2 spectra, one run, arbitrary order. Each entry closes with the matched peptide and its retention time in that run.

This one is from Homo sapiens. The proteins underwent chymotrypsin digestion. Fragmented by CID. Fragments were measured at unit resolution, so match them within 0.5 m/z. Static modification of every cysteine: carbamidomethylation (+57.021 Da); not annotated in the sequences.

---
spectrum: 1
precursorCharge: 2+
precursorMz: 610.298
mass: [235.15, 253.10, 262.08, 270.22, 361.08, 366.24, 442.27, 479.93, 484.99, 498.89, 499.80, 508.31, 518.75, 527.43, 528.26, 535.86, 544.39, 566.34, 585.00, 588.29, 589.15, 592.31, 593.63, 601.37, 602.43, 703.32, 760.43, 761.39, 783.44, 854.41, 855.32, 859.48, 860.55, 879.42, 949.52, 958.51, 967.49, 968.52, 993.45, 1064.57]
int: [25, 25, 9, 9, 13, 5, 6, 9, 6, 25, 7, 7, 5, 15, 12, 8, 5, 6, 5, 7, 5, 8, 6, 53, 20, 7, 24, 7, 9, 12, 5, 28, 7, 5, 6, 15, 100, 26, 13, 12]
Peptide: TCVVGHEALPH
Assignment confidence: 0.99
Fragment matches:
253.10 y2
366.24 y3
566.34 y5
703.32 y6
760.43 y7
859.48 y8
958.51 y9
479.93 y9++
262.08 b2
361.08 b3
783.44 b7
854.41 b8
967.49 b9
1064.57 b10
235.15 y2-H2O
442.27 b4-H2O
949.52 b9-H2O
601.37 prec-H2O++
761.39 y7 M+1
855.32 b8 M+1
860.55 y8 M+1
968.52 b9 M+1
Eluted at 23.8 min

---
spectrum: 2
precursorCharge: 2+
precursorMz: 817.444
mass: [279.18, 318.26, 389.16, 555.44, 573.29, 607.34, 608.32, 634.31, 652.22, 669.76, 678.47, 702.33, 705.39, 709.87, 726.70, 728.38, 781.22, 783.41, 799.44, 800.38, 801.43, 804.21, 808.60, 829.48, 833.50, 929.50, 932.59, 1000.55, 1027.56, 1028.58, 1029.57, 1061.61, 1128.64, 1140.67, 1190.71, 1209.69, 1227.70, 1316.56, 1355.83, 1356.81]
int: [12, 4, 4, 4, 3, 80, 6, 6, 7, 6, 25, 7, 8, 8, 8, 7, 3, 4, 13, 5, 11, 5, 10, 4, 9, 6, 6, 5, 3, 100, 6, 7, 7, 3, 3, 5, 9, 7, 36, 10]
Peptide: SKDLEEVKAKVQPY
Assignment confidence: 0.99
Fragment matches:
279.18 y2
634.31 y5
705.39 y6
833.50 y7
932.59 y8
1061.61 y9
1190.71 y10
709.87 y12++
573.29 b5
702.33 b6
801.43 b7
929.50 b8
1000.55 b9
1128.64 b10
1227.70 b11
1355.83 b12
678.47 b12++
389.16 y3-H2O
783.41 b7-H2O
1209.69 b11-H2O
808.60 prec-H2O++
1356.81 b12 M+1
Eluted at 30.9 min